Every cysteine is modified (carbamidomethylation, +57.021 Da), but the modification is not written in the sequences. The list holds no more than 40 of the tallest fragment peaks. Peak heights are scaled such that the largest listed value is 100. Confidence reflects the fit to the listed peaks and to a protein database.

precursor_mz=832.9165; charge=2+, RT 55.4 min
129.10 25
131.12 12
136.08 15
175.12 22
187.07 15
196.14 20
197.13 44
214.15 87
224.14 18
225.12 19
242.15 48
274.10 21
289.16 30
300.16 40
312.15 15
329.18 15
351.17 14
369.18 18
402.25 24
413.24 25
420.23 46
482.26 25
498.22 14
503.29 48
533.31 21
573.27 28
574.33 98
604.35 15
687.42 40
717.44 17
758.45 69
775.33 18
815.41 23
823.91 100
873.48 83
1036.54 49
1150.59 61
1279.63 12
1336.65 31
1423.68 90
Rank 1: QLSGENYDAIATINR
Estimated confidence: 0.99
Formula: C70H113N21O26; Calculated monoisotopic mass: 1663.8166 Da; Precursor error: +1.1 ppm; Intensity explained: 76%; Backbone bonds with an ion: 13 of 14; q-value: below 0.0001; Neutral mass: 1663.818 Da
Fragment matches:
| m/z | ion |
|---|---|
| 136.08 | Imm-Y |
| 175.12 | y1 |
| 187.07 | int GE |
| 214.15 | a2 |
| 224.14 | b2-H2O |
| 225.12 | b2-NH3 |
| 242.15 | b2 |
| 289.16 | y2 |
| 300.16 | int DAI |
| 312.15 | b3-NH3 |
| 329.18 | b3 |
| 369.18 | b4-NH3 |
| 402.25 | y3 |
| 498.22 | b5-NH3 |
| 503.29 | y4 |
| 574.33 | y5 |
| 687.42 | y6 |
| 758.45 | y7 |
| 775.33 | b7-NH3 |
| 823.91 | precursor-H2O²⁺ |
| 873.48 | y8 |
| 1036.54 | y9 |
| 1150.59 | y10 |
| 1279.63 | y11 |
| 1336.65 | y12 |
| 1423.68 | y13 |

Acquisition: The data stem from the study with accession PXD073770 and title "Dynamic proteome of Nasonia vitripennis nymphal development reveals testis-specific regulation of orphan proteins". Sampled organism(s): Nasonia vitripennis. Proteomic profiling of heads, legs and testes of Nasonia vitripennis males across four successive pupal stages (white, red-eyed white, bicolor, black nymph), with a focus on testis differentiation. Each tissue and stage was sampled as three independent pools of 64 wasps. Proteins were proteolysed with trypsin. Instrument = Q Exactive HF.